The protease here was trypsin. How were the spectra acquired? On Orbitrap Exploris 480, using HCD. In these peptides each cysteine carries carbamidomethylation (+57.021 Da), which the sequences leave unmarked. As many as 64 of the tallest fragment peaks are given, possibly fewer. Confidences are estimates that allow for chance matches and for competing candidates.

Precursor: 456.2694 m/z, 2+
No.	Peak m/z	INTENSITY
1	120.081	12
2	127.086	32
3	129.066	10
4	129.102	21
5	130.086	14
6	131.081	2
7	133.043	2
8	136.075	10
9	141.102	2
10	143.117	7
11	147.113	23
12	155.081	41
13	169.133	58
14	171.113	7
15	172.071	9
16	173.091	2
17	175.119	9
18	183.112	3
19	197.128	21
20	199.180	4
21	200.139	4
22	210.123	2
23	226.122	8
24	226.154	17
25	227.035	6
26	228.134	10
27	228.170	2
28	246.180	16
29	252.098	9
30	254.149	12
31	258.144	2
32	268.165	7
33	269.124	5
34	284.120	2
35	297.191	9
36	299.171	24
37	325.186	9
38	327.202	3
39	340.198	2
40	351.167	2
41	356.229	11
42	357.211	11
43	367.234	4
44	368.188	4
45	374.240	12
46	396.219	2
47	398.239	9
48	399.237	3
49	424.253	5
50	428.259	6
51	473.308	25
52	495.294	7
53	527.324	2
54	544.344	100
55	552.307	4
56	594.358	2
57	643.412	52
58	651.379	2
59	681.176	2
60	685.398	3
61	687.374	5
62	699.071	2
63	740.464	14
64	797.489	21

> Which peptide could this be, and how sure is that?
[Carbamyl]-AGPVAVQVK
Estimated confidence: strong

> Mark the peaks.
147.11  y1
246.18  y2
374.24  y3
473.31  y4
544.34  y5
643.41  y6
740.46  y7
797.49  y8
172.07  b2
269.12  b3
368.19  b4
129.10  y1-H2O
130.09  y1-NH3
228.17  y2-H2O
356.23  y3-H2O
357.21  y3-NH3
340.20  a4
127.09  internal-GP-CO
143.12  internal-VA-CO
155.08  internal-GP
169.13  internal-PV-CO
171.11  internal-VA
197.13  internal-PV
200.14  internal-VQ-CO
228.13  internal-VQ
254.15  internal-GPV
268.17  internal-PVA
299.17  internal-AVQ
325.19  internal-GPVA
327.20  internal-VQV
367.23  internal-PVAV
398.24  internal-VAVQ
495.29  internal-PVAVQ
594.36  internal-PVAVQV

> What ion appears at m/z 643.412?
It is y6 at m/z 643.412: the last 6 residues (VAVQVK), charge 1+.